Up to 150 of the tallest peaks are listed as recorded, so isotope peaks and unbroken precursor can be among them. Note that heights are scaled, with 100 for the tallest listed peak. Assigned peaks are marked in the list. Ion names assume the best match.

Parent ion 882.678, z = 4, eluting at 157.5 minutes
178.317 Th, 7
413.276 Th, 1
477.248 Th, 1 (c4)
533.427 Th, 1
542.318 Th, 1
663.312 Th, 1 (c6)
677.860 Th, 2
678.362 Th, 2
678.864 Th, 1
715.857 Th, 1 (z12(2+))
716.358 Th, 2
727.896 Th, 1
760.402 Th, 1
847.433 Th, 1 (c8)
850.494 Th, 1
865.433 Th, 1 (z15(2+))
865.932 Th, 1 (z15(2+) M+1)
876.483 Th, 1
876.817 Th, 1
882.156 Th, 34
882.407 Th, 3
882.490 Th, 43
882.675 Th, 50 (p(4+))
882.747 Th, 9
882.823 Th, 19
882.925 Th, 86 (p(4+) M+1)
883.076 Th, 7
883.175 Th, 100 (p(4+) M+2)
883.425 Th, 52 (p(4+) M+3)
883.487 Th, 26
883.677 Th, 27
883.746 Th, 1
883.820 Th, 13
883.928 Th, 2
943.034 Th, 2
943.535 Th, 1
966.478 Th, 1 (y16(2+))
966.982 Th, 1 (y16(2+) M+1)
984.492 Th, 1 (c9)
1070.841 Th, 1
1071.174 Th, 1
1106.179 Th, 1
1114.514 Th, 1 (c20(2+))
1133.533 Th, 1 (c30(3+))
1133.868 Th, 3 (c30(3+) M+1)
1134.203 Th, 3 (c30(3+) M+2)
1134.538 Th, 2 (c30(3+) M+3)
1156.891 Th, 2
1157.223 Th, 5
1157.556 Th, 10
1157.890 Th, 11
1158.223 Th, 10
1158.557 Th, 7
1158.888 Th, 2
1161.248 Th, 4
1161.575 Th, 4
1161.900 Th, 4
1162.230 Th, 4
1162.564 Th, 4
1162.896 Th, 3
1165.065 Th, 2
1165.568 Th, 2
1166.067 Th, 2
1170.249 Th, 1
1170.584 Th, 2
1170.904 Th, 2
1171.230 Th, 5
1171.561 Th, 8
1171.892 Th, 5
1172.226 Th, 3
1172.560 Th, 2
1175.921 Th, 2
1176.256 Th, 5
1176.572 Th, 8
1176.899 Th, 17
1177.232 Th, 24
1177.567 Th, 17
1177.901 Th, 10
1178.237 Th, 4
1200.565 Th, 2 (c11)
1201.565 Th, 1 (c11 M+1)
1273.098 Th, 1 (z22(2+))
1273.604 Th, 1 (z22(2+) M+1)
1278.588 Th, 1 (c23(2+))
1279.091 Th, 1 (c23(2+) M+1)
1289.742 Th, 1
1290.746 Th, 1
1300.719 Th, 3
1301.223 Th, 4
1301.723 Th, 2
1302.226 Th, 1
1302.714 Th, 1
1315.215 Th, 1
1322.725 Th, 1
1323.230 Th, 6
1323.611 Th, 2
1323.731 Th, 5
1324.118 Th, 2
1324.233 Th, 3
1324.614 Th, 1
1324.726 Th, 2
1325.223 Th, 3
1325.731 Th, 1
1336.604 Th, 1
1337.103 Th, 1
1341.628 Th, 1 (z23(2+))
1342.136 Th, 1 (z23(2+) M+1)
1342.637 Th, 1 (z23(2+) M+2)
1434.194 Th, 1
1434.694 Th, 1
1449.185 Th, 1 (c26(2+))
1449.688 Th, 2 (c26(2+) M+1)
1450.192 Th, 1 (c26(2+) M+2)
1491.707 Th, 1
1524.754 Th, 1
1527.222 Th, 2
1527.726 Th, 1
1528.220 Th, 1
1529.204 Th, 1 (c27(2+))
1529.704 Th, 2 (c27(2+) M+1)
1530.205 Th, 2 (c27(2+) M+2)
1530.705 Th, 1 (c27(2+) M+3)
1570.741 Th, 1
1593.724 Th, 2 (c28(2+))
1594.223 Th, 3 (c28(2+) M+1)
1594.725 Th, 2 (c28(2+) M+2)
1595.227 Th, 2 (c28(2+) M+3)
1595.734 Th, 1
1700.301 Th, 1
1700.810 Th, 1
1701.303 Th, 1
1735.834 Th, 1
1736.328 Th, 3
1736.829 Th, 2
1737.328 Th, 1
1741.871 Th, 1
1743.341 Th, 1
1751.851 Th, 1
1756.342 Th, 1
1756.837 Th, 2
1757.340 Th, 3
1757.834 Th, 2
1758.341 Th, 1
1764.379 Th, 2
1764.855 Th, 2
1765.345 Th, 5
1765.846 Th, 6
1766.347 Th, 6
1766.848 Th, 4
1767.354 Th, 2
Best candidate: LVC(cam)SADALHSENLGEWLADEDGRDLLC(cam)ELVK
Probability correct: 0.99
Close rivals: -
PTMs: carbamidomethylation on C3 and carbamidomethylation on C27 | Elemental formula: C150H239N41O53S2 | Theoretical neutral mass: 3526.6708 Da | Matched intensity: 40% | Bond coverage: 14 of 30 | Residues the ladder does not order: L1-S4, A5-D6, A7-L8, S10-E11, N12-E15, L17-D19, D21-R23, D24-L26, L29-V30

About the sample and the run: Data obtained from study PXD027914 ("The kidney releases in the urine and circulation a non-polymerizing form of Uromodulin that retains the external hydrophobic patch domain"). Conditions of this sample: organism: Homo sapiens; method: Orbitrap Fusion Lumos, trypsin digest, EThcD. The peptides result from digestion with trypsin. Spectra were acquired by EThcD fragmentation.